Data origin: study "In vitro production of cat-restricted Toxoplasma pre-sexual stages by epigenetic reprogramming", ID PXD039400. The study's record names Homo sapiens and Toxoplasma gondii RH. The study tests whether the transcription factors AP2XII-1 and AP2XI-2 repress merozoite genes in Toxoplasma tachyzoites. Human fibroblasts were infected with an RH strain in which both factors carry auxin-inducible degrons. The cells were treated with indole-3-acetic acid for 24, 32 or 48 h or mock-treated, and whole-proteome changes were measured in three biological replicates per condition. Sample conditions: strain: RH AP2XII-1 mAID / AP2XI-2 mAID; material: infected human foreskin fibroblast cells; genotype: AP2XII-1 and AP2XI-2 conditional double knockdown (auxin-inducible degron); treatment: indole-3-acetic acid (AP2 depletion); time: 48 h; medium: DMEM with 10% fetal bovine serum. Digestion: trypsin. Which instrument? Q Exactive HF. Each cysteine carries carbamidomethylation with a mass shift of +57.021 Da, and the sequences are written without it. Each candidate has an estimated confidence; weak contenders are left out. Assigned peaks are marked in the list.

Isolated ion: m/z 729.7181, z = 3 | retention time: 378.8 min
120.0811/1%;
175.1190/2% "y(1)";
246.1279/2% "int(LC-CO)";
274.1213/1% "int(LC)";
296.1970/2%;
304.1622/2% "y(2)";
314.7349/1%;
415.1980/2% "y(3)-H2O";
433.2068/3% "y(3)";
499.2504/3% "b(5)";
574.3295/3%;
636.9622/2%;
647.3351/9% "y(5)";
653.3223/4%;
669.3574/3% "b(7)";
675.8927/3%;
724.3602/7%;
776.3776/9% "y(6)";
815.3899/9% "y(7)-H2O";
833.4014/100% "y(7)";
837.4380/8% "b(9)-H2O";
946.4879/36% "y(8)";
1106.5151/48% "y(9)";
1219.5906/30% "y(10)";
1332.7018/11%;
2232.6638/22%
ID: AALNEGLSVILCIGETLEER (very high)
Calculated monoisotopic mass: 2186.1253 Da; Precursor error: +3.3 ppm; Bond coverage: 11 of 19; Organism: Toxoplasma gondii; Measured neutral mass: 2186.132 Da; Order not fixed by the main ion series: A1-E5, G6-L7, S8-I10, T16-L17